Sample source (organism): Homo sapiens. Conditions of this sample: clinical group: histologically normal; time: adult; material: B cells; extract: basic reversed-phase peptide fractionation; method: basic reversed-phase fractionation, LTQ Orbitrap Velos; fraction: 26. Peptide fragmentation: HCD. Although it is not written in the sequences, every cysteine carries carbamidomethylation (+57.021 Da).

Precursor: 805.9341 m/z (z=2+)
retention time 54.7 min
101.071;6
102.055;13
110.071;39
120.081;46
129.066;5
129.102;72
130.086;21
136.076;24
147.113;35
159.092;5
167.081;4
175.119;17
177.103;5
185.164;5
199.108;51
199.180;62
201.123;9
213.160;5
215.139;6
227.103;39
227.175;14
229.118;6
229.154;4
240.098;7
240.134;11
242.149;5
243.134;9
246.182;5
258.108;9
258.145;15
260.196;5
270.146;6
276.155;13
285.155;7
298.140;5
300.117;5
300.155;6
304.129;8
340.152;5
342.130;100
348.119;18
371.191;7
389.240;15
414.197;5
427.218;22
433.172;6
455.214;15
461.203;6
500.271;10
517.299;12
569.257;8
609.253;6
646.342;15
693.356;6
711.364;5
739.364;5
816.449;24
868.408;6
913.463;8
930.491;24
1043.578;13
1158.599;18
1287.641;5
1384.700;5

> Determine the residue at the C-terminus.
K (lysine).

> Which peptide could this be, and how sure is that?
LLPEDINGLEQLEK [99%]

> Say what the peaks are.
int. PED (342.130), y1-H2O (129.102), a2 (199.180), y1 (147.113), y8 (930.491), y7 (816.449), y1-NH3 (130.086), y10 (1158.599), y2-H2O (258.145), int. LPED (455.214), y3 (389.240), y5 (646.342), b2 (227.175), y2 (276.155), y9 (1043.578), imm. E (102.055), y4 (517.299), y4-NH3 (500.271), y8-NH3 (913.463), int. PEDIN (569.257), int. LEQ (371.191), int. ING (285.155), imm. Q (101.071), int. GLE (300.155), y12 (1384.700), int. NGLE (414.197), y11 (1287.641)